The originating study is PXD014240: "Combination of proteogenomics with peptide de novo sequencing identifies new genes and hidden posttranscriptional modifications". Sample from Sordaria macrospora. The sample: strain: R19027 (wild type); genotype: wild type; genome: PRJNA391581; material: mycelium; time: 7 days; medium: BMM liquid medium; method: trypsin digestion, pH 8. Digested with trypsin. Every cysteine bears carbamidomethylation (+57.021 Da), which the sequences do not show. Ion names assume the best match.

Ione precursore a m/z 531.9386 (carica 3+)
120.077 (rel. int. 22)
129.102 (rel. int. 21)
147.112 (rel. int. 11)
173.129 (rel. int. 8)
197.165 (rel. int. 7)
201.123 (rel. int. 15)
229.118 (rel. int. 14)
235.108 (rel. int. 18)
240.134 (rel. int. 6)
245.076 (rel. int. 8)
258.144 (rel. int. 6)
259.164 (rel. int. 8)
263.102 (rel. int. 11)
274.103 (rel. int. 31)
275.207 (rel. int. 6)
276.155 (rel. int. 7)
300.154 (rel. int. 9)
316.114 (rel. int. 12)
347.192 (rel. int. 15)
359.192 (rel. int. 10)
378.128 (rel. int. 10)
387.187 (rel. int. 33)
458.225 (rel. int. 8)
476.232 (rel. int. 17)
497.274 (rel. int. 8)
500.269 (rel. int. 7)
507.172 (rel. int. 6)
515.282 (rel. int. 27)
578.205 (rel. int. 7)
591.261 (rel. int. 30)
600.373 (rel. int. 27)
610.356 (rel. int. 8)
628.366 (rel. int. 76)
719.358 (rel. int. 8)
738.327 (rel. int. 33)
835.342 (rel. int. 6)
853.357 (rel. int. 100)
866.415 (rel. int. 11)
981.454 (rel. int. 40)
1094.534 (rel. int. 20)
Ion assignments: 147.112 (y1+), 276.155 (y2+), 347.192 (y3+), 476.232 (y4+), 591.261 (y5+), 738.327 (y6+), 853.357 (y7+), 515.282 (b5+), 258.144 (b5++), 628.366 (b6+), 129.102 (y1-H2O+), 458.225 (y4-H2O+), 835.342 (y7-H2O+), 497.274 (b5-H2O+), 610.356 (b6-H2O+), 600.373 (a6+), 173.129 (internal-IS-CO), 201.123 (internal-IS), 229.118 (internal-DL), 235.108 (internal-DF-CO), 245.076 (internal-DE), 263.102 (internal-DF), 274.103 (internal-SAD), 300.154 (internal-ADL), 316.114 (internal-DEA), 378.128 (internal-DFD), 387.187 (internal-ISAD), 507.172 (internal-DFDE)
Best match: KISADLIDFDEAEK (confident)
Mass error: +0.4 ppm
Bonds covered: 9 of 13
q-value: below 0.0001
From protein: Arf-GAP domain-containing protein (SMACR_09463, A0A8S8ZI51)
Position in protein: 261-274
Precursor neutral mass: 1592.794 Da
Residues the ladder does not order: K1-D5